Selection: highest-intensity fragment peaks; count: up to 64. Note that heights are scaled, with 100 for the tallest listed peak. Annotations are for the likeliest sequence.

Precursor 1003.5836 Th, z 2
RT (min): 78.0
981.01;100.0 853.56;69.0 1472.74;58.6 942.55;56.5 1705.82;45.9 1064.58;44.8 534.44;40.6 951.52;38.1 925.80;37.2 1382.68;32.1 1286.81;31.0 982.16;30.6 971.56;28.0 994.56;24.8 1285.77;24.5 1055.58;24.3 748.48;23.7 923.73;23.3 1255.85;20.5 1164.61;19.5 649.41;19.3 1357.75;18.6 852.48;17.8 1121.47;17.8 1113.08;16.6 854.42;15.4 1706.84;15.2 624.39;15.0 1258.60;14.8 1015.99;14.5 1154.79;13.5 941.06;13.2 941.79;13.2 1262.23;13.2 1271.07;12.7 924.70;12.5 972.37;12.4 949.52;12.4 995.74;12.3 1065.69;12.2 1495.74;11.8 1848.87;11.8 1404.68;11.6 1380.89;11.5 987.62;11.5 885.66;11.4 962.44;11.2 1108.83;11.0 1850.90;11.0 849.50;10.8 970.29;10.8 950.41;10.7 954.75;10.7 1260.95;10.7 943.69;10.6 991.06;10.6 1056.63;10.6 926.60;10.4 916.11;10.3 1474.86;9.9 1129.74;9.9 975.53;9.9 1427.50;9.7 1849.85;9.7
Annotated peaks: 534.44 is y3, 649.41 is y4, 942.55 is y7, 1055.58 is y8, 1382.68 is y10, 1495.74 is y11, 1705.82 is y13, 853.56 is y13++, 624.39 is b4, 852.48 is b5, 951.52 is b6, 1064.58 is b7, 1258.60 is b9, 1357.75 is b10, 1472.74 is b11, 748.48 is y5 or y11++, 994.56 is prec-H2O++, 943.69 is y7 isotope, 1056.63 is y8 isotope, 1065.69 is b7 isotope, 1706.84 is y13 isotope
Ranking:
1. [+229.1629]-APIIC[+125.0477]VLGHVDTGK[+229.1629], almost certain
Molecular formula: C85[13C]8H154N20[15N]2O24S | Calculated mass: 2005.1436 Da | Source protein: Eukaryotic translation initiation factor 5B (Eif5b, Q05D44) | Protein positions: 627-640

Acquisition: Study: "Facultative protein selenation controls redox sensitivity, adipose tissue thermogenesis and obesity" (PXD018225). Sample origin: Mus musculus. The peptides result from digestion with trypsin. Instrument: LTQ Orbitrap Velos, CID. Low-resolution MS/MS; allow 0.5 m/z on fragment masses.